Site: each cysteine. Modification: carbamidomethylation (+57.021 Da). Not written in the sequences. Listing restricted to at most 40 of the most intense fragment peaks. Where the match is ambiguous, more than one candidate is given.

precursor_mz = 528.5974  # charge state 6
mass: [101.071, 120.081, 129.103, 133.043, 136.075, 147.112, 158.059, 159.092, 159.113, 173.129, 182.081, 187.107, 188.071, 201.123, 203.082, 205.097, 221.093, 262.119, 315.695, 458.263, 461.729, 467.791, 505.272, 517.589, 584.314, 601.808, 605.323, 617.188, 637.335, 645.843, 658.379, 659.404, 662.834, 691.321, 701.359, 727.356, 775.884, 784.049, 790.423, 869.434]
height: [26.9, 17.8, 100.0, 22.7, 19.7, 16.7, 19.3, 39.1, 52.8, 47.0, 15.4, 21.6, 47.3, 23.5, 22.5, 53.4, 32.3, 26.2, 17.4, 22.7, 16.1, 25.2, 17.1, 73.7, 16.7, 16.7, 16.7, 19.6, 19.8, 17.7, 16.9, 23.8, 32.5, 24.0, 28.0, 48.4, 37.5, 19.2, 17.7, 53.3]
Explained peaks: 147.112 = y1+ | 659.404 = y6+ | 467.791 = y8++ | 605.323 = y10++ | 662.834 = y11++ | 727.356 = y12++ | 775.884 = y13++ | 517.589 = y13+++ | 201.123 = b2+ | 458.263 = b4+ | 658.379 = b6+ | 637.335 = b11++ | 701.359 = b12++ | 129.103 = y1-H2O+ | 173.129 = a2+ | 584.314 = int PRTTQ | 617.188 = int PEDCD | 101.071 = immonium Q | 120.081 = immonium F | 133.043 = immonium C(cam)
Candidate: TVKETVCPRTTQQSPEDCDFKKDGLVK
Confidence in the match: fairly high
PTMs: only the fixed ones
Formula: C133H220N38O47S2
Theoretical neutral mass: 3165.5434 Da
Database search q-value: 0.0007
Species: Homo sapiens
Precursor neutral mass: 3165.541 Da
Specificity: one end was not made by the enzyme

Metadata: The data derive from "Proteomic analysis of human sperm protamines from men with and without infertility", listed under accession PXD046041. The sample comes from Homo sapiens. The protease here was chymotrypsin. MS instrument: Orbitrap Fusion Lumos.